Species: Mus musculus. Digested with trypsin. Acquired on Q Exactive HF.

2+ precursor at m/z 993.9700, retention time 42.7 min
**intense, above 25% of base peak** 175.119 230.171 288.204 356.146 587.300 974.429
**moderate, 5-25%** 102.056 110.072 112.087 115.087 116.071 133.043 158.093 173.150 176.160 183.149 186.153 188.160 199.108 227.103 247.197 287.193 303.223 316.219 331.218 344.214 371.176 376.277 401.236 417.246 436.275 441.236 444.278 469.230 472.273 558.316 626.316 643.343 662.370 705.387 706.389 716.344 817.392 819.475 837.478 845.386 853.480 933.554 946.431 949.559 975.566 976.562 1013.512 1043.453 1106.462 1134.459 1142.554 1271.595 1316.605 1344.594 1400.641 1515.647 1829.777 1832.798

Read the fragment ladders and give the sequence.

The precursor's neutral mass is 1985.925 Da, given m/z 993.9700 and charge 2+.

The y ladder begins at 19.018 (water plus a proton) and is read from the C-terminus:
y1 175.119: +156.101 = R
y2 288.204: +113.085 = L/I
y3 417.246: +129.042 = E
y5 643.343: +226.097 = tentatively E + P, order unknown
y7 853.480: +210.137 = tentatively L/I + P, order unknown
y8 1013.512: +160.032 = C(+57.02)
y9 1142.554: +129.042 = E
y10 1271.595: +129.041 = E
y11 1400.641: +129.046 = E
Last y -> MH+ (whole peptide): 586.29 = residues not identified by this step

b series | from N-terminus | start H+ (1.007):
b1 344.214: +343.207 = N with the terminal +229.16
b2 401.236: +57.022 = G
b3 472.273: +71.037 = A
b4 587.300: +115.027 = D
b5 716.344: +129.044 = E
b6 845.386: +129.042 = E
b7 974.429: +129.043 = E
b8 1134.459: +160.030 = C(+57.02)
b10 1344.594: +210.135 = tentatively L/I + P, order unknown

Together the steps give (+229.16)-NGADEEEC(+57.02)[gap 210.135][gap 226.097]ELR, with each open stretch written as its mass. L is written for L/I.

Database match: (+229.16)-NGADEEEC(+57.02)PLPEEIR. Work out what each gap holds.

210.135: PL, 210.137 by calculation
226.097: PE, 226.095 by calculation
Whole peptide: calculated 1985.920 Da, measured 1985.925.

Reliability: 99%
Fragment annotation: 102.06 = Imm-E, 112.09 = Imm-R-NH3, 133.04 = Imm-C(cam), 158.09 = y1-NH3, 175.12 = y1, 199.11 = int. PE-CO, 227.10 = int. PE, 230.17 = whole tag, 288.20 = y2, 316.22 = a1, 344.21 = b1, 356.15 = int. PEE, 371.18 = int. C(+57.02)PL, 401.24 = b2, 417.25 = y3, 444.28 = a3, 469.23 = int. LPEE, 472.27 = b3, 587.30 = b4, 626.32 = y5-NH3, 643.34 = y5, 716.34 = b5, 817.39 = a6, 845.39 = b6, 853.48 = y7, 946.43 = a7, 974.43 = b7, 1013.51 = y8, 1106.46 = a8, 1134.46 = b8, 1142.55 = y9, 1271.60 = y10, 1316.61 = a10, 1344.59 = b10, 1400.64 = y11